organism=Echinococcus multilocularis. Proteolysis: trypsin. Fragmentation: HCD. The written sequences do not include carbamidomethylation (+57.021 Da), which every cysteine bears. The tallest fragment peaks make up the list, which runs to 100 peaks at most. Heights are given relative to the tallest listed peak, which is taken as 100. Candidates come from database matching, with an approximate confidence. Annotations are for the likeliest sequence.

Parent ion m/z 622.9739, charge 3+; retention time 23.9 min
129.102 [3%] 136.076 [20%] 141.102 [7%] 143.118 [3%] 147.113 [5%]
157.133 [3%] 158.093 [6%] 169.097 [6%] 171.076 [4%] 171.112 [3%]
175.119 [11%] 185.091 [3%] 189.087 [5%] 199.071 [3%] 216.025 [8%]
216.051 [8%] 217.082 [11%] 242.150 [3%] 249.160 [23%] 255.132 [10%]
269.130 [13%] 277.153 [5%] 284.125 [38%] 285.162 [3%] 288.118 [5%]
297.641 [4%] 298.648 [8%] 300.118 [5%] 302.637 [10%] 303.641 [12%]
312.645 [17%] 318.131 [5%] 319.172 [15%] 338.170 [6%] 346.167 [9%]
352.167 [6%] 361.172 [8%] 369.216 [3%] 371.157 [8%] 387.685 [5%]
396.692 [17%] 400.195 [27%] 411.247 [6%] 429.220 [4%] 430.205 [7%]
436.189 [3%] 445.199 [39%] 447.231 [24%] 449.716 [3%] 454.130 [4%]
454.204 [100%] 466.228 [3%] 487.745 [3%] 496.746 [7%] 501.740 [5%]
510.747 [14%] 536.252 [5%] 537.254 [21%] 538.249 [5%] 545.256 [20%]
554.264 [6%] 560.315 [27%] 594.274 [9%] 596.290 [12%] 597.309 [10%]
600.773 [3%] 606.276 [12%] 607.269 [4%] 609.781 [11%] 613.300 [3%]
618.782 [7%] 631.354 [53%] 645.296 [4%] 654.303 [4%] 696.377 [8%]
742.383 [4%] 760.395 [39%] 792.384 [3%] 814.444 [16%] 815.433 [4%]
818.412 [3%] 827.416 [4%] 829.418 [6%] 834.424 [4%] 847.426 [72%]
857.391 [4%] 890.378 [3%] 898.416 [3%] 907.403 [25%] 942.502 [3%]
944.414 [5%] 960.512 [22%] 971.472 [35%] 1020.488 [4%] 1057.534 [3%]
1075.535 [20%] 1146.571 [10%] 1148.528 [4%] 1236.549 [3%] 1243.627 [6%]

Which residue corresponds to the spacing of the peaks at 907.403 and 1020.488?
The two peaks differ by 113.085; this matches leucine or isoleucine (L/I), residue mass 113.084.

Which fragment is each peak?
175.119 is y1 +R; 319.172 is y3 +SG; 447.231 is y4 +Q; 560.315 is y5 +L; 631.354 is y6 +A; 760.395 is y7 +E; 847.426 is y8 +S; 960.512 is y9 +L; 1075.535 is y10 +D; 1146.571 is y11 +A; 1243.627 is y12 +P; 400.195 is b3 +RQD; 537.254 is b4 +H; 269.130 is b4(2+); 312.645 is b5(2+) +S; 361.172 is b6(2+) +P; 396.692 is b7(2+) +A; 907.403 is b8 +D; 454.204 is b8(2+); 1020.488 is b9 +L; 510.747 is b9(2+); 554.264 is b10(2+) +S; 1236.549 is b11 +E; 618.782 is b11(2+); 654.303 is b12(2+) +A; 158.093 is y1-17; 429.220 is y4-18; 430.205 is y4-17; 742.383 is y7-18; 829.418 is y8-18; 942.502 is y9-18; 1057.534 is y10-18; 606.276 is b5-18; 303.641 is b5-18(2+); 352.167 is b6-18(2+); 387.685 is b7-18(2+); 890.378 is b8-17; 445.199 is b8-18(2+); 501.740 is b9-18(2+); 545.256 is b10-18(2+); 609.781 is b11-18(2+); 645.296 is b12-18(2+); 141.102 is internal PA-28; 169.097 is internal PA; 185.091 is internal SP; 189.087 is internal SE-28; 199.071 is internal SE-18; 217.082 is internal SE; 242.150 is internal LQ; 284.125 is internal PAD; 288.118 is internal SEA; 371.157 is internal SPAD

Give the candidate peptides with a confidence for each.
RQDHSPADLSEALQSGR (prob. 0.99)

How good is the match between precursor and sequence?
Computed m/z 622.9733, giving +1.0 ppm error.

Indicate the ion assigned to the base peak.
The peak at m/z 454.204 comes from b8(2+), that is, the first 8 residues (RQDHSPAD), charge 2+.